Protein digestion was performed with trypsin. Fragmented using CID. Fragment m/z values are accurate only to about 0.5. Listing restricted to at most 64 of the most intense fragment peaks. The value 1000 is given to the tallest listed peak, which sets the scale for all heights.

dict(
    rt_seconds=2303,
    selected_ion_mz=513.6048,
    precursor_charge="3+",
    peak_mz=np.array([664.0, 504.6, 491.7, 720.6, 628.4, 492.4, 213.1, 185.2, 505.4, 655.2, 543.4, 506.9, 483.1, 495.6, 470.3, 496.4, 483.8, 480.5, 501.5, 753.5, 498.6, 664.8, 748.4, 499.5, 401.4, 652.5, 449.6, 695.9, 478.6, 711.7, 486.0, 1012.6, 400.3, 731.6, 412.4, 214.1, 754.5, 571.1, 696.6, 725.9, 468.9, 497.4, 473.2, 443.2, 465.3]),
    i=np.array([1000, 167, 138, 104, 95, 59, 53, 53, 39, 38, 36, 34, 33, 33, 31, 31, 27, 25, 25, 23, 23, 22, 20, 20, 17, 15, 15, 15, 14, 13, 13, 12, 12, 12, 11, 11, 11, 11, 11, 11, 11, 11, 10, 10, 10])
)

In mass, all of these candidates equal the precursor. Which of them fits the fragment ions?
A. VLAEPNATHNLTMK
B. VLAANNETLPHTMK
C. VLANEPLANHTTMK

(C)
Matched b and y fragment ions: 7 for A, 7 for B and 11 for C.

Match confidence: 0.99
Marked peaks:
506.9  y_9 2+
628.4  y_11 2+ +NE
664.0  y_12 2+ +A
720.6  y_13 2+ +L
213.1  b_2 +VL
185.2  a_2